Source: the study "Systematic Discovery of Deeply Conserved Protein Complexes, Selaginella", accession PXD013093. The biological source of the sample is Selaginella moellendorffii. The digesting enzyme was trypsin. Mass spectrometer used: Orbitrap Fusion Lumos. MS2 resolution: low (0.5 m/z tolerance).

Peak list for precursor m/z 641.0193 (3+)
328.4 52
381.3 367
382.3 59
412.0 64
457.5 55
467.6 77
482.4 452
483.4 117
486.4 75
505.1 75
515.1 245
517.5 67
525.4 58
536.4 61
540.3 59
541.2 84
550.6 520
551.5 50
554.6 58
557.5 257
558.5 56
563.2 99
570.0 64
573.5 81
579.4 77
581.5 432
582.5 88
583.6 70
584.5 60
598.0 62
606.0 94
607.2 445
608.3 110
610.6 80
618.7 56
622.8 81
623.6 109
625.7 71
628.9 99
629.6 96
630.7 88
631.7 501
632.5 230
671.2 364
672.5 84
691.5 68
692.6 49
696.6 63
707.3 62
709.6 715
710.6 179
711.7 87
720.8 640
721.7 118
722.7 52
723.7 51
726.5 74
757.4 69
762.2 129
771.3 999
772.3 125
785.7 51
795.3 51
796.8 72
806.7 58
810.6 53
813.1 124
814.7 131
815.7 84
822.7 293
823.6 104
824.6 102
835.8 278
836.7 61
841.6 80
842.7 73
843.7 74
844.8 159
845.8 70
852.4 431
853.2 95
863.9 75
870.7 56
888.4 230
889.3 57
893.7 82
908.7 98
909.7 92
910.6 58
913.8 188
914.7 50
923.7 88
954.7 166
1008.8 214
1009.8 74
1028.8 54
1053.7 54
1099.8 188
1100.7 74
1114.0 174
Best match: AFGLKPEAVDALQVTFSK
Conf.: almost certain
Modifications: none
Formula: C89H141N21O26
Explained intensity: 59%
Bonds covered: 12 of 17
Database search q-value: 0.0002
Neutral mass: 1920.036 Da
Order not fixed by the main ion series: A1-F2, G3-K5, P6-A8
Assigned peaks: y3 381.3, y4 482.4, y5 581.5, y6 709.6, y7 822.7, y8 893.7, y9 1008.8, y9²⁺ 505.1, y10²⁺ 554.6, y16²⁺ 852.4, b5 517.5, b9 913.8, b9²⁺ 457.5, b10 1028.8, b10²⁺ 515.1, b11 1099.8, b11²⁺ 550.6, b12²⁺ 607.2, b13²⁺ 671.2, b14²⁺ 720.8, b15²⁺ 771.3, b16²⁺ 844.8, b17²⁺ 888.4, y6-H2O 691.5, b15-H2O²⁺ 762.2, b16-H2O²⁺ 835.8, b8 or y15-H2O²⁺ 814.7, y3+i 382.3, y4+i 483.4, y5+i 582.5, y6+i 710.6, b9+i 914.7, y9+i 1009.8, b11+i 1100.7